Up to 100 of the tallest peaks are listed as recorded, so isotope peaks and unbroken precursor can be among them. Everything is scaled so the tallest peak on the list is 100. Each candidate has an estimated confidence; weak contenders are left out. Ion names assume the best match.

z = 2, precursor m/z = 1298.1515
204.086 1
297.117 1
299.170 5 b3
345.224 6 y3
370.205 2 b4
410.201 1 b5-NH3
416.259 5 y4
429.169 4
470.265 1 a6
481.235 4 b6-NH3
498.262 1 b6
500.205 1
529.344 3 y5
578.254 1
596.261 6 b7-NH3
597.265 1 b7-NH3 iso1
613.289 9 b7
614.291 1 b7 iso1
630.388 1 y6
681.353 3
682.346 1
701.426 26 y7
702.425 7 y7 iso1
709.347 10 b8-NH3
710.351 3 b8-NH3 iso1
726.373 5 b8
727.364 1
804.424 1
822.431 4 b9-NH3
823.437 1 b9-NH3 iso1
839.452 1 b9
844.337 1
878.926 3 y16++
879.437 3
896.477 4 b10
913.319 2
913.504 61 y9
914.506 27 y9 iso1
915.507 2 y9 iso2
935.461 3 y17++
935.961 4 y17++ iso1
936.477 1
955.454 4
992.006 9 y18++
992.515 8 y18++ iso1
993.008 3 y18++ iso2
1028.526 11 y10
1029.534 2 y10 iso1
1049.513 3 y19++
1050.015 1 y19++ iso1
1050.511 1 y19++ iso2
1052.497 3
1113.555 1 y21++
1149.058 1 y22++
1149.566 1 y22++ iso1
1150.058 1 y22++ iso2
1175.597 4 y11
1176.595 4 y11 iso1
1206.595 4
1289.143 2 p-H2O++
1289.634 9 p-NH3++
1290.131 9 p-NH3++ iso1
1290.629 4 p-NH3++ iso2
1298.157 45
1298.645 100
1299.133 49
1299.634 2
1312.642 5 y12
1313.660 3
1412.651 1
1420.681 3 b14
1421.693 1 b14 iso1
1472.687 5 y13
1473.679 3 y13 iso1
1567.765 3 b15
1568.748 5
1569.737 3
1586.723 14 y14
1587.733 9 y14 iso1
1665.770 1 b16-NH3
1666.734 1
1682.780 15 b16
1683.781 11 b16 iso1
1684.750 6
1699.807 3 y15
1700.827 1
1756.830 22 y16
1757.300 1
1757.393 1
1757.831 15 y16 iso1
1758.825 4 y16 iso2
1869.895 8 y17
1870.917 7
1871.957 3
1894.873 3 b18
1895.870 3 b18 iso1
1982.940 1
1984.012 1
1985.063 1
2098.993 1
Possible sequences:
  LANAGADIIGINC(+57.02)HFDPDATLAGIR [confident, 99%]
Molecular formula: C112H179N33O36S | Theoretical neutral mass: 2594.2911 Da | Intensity explained: 61% | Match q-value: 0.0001 | Order not fixed by the main ion series: L1-N3, G5-A6, P17-D18, G23-R25

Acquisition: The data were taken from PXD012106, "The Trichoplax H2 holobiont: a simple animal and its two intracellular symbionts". Organism: Trichoplax sp. H2. Metaproteomics of whole Trichoplax H2 animals hosting two intracellular bacterial symbionts. Pooled samples of 10 or 30 individuals were analysed to characterise symbiont physiology. No experimental contrast between conditions is designed. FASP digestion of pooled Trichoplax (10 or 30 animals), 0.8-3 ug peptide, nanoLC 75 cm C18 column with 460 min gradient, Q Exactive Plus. The sample: material: whole animals. The digest was prepared with trypsin. Fragmentation method: HCD.